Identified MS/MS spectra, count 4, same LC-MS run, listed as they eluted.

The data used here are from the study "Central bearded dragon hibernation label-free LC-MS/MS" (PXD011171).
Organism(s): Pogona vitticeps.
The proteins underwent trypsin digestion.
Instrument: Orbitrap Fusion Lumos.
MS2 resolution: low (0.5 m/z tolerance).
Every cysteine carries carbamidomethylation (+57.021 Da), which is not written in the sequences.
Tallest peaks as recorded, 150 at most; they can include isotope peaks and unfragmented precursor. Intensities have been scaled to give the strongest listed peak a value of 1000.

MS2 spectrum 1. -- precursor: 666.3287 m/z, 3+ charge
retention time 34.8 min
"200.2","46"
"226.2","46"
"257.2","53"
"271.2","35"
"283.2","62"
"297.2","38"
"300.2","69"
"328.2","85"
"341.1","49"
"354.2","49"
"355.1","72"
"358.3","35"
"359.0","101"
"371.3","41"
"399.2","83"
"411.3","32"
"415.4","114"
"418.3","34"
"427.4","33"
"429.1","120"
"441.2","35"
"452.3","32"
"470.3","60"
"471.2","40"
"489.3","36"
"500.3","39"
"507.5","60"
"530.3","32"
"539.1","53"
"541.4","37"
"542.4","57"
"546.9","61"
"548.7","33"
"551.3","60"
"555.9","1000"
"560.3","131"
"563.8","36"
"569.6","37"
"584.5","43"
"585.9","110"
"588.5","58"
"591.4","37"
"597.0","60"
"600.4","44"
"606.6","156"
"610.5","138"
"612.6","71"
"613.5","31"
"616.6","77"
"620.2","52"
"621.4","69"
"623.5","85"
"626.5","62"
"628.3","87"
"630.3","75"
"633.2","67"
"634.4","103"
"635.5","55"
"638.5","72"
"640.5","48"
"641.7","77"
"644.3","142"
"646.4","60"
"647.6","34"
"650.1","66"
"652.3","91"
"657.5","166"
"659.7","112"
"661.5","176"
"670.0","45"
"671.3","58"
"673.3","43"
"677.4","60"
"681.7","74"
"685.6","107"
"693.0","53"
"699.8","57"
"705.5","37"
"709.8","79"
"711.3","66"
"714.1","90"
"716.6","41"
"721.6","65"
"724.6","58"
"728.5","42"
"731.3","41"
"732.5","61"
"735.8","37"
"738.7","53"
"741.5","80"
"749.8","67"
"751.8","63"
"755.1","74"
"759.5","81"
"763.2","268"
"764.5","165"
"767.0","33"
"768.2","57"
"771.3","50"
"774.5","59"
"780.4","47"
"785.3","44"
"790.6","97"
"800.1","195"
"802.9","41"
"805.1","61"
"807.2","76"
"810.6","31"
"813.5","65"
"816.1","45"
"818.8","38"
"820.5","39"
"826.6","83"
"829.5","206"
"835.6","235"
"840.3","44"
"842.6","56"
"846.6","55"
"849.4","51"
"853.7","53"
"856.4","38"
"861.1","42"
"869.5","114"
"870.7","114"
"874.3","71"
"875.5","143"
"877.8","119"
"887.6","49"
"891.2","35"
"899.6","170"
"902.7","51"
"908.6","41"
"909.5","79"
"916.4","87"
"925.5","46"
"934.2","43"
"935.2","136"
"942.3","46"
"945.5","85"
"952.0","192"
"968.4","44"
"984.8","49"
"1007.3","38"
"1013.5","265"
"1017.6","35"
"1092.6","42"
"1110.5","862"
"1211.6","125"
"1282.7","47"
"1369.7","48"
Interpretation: GAAGAAASASATPPSPGDAEGKR, 0.99
Cleavages seen: 15 of 22
Explained peaks: y4 at 489.3; y5 at 560.3; y8 at 829.5; y8 2+ at 415.4; y9 at 916.4; y10 at 1013.5; y11 at 1110.5; y11 2+ at 555.9; y12 at 1211.6; y12 2+ at 606.6; y13 at 1282.7; y14 at 1369.7; y14 2+ at 685.6; y16 2+ at 764.5; y17 2+ at 800.1; y18 2+ at 835.6; y20 2+ at 899.6; y21 2+ at 935.2; b3 at 200.2; b4 at 257.2; b5 at 328.2; b6 at 399.2; b7 at 470.3; b9 at 628.3; y5-H2O at 542.4; y18-H2O 2+ at 826.6

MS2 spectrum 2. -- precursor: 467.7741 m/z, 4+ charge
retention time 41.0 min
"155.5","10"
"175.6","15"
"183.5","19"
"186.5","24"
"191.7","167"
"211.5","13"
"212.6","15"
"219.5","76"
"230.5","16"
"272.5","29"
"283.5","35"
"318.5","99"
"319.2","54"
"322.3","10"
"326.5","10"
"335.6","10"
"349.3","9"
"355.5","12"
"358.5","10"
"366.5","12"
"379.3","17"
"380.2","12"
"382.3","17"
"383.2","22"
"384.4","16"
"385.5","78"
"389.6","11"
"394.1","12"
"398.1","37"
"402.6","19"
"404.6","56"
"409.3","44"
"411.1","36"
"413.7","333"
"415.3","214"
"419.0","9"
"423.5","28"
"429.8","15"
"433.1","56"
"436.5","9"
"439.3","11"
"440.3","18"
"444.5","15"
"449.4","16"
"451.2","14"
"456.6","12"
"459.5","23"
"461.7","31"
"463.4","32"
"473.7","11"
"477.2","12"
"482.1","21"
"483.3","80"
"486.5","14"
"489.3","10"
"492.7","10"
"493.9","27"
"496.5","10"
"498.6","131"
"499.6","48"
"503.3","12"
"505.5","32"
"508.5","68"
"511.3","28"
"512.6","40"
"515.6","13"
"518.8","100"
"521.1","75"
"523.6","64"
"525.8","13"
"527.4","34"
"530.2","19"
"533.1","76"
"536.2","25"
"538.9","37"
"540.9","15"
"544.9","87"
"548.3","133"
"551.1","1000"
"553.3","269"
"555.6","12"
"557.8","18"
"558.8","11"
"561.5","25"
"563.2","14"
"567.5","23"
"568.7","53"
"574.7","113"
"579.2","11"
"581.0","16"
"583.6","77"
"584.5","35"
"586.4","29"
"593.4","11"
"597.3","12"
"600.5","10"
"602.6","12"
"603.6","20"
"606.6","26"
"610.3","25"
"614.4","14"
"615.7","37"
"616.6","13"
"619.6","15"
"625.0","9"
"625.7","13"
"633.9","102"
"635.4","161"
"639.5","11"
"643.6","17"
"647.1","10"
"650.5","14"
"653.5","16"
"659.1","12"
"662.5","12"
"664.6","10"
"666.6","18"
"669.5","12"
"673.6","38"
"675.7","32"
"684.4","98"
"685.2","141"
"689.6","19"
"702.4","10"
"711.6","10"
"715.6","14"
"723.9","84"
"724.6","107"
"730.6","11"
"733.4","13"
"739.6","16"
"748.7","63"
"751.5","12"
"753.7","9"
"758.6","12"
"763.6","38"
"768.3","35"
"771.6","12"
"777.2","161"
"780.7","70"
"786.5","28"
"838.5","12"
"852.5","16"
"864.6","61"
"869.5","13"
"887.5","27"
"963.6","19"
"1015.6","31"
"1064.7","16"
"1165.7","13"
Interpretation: FAPGKTTTTVTKHILPR, 0.99
Cleavages seen: 12 of 16
Explained peaks: y2 at 272.5; y3 at 385.5; y4 at 498.6; y5 at 635.4; y5 2+ at 318.5; y6 at 763.6; y7 at 864.6; y10 2+ at 583.6; y11 2+ at 633.9; y12 2+ at 684.4; y13 2+ at 748.7; y14 2+ at 777.2; y14 3+ at 518.8; y15 3+ at 551.1; b2 at 219.5; b11 2+ at 553.3; y16 3+ or y10-H2O 2+ at 574.7; y4 M+1 at 499.6

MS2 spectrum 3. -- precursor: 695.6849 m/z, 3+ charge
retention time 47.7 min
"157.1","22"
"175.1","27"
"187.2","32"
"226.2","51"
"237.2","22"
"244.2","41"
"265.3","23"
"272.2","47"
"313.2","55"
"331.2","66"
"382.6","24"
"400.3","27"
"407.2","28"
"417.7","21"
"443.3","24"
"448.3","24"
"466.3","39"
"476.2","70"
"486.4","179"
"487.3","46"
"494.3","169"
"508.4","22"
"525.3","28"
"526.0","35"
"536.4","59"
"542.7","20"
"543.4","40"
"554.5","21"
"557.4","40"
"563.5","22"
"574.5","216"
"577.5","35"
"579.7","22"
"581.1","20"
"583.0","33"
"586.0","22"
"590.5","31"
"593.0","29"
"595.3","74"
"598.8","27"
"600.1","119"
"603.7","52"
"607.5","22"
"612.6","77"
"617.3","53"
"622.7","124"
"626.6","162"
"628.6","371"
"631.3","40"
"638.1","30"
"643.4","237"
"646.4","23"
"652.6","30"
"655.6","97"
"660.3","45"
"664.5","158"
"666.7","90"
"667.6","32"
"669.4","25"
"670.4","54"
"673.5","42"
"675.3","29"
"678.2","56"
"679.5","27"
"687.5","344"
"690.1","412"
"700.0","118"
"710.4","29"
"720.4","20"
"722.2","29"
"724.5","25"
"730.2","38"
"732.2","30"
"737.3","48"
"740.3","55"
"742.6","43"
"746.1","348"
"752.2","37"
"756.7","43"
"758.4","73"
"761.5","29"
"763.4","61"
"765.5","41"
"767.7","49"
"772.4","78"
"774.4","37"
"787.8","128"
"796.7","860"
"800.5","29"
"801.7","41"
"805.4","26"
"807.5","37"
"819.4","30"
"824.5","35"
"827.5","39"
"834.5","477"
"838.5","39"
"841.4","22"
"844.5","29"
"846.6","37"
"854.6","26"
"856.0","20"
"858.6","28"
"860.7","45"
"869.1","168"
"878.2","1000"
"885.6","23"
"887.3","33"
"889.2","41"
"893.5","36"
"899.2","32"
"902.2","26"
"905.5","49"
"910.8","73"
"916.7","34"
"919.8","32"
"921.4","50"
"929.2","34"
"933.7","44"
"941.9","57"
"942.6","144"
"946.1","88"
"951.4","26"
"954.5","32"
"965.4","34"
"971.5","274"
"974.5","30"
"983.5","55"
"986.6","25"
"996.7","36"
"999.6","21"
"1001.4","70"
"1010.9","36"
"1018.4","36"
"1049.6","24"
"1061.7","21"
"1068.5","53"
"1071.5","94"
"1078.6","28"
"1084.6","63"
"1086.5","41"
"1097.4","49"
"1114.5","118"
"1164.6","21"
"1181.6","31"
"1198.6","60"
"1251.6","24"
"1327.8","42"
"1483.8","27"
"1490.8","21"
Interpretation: SDKYTYENLHFLSSKPR, 0.99
Cleavages seen: 14 of 16
Explained peaks: y2 at 272.2; y3 at 400.3; y5 at 574.5; y6 at 687.5; y7 at 834.5; y8 at 971.5; y8 2+ at 486.4; y9 at 1084.6; y10 at 1198.6; y10 2+ at 600.1; y11 at 1327.8; y11 2+ at 664.5; y12 at 1490.8; y12 2+ at 746.1; y13 2+ at 796.7; y14 2+ at 878.2; y15 3+ at 628.6; y16 3+ at 666.7; b3 at 331.2; b4 at 494.3; b5 at 595.3; b6 at 758.4; b7 at 887.3; b8 at 1001.4; b9 at 1114.5; b10 at 1251.6; b10 2+ at 626.6; b11 2+ at 700.0; y6-H2O at 669.4; y11-H2O 2+ at 655.6; y14-H2O 2+ at 869.1; b3-H2O at 313.2; b4-H2O at 476.2; y15-H2O 3+ or y15-NH3 3+ at 622.7; y13-H2O 2+ or y13-NH3 2+ at 787.8; parent-H2O 3+ at 690.1

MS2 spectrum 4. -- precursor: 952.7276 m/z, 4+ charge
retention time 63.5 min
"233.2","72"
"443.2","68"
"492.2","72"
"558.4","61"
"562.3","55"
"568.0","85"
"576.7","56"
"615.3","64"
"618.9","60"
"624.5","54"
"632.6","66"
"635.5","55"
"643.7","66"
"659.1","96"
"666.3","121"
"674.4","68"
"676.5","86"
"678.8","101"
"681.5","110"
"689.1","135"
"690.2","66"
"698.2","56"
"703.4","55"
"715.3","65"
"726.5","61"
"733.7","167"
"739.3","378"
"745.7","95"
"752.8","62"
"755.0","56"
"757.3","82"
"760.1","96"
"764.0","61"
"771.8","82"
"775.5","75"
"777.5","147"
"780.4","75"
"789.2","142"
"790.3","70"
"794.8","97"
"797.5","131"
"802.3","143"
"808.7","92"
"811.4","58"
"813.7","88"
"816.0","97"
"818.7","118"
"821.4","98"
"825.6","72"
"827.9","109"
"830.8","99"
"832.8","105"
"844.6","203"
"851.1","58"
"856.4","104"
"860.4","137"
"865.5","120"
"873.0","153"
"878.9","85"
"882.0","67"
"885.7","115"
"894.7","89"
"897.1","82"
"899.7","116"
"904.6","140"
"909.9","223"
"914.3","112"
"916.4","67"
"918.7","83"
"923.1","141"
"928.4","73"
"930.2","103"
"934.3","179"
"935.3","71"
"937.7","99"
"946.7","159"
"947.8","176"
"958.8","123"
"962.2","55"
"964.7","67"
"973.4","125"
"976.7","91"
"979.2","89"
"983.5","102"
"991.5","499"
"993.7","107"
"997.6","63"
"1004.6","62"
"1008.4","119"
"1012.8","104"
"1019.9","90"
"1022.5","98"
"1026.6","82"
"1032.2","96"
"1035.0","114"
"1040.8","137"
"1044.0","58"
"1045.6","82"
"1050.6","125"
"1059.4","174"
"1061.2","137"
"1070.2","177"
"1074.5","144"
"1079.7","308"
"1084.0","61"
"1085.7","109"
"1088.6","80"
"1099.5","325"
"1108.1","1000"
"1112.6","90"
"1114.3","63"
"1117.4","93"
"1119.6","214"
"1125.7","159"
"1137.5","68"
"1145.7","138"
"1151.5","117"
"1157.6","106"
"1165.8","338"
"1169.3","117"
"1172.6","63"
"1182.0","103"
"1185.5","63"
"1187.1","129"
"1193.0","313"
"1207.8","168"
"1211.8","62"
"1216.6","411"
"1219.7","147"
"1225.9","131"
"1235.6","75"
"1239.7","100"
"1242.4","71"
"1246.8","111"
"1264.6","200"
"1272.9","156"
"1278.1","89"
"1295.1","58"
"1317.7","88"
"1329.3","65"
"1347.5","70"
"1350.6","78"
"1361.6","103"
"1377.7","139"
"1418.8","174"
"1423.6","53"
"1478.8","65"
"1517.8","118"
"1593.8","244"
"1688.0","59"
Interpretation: MTSGDPTGRFTILTDPNSNDGLVTVVKPIDFETNR, 0.99
Cleavages seen: 16 of 34
Explained peaks: y5 at 666.3; y8 at 991.5; y9 at 1119.6; y11 at 1317.7; y12 at 1418.8; y13 at 1517.8; y14 2+ at 816.0; y15 at 1688.0; y15 2+ at 844.6; y20 2+ at 1108.1; y20 3+ at 739.3; y21 2+ at 1165.8; y23 2+ at 1272.9; y24 2+ at 1329.3; y33 3+ at 1193.0; b2 at 233.2; b5 at 492.2; b11 at 1151.5; b12 at 1264.6; b13 at 1377.7; b14 at 1478.8; b15 at 1593.8; b15 2+ at 797.5; b18 2+ at 946.7; b20 2+ at 1061.2; a10 at 1022.5; b10 or y19-H2O 2+ at 1050.6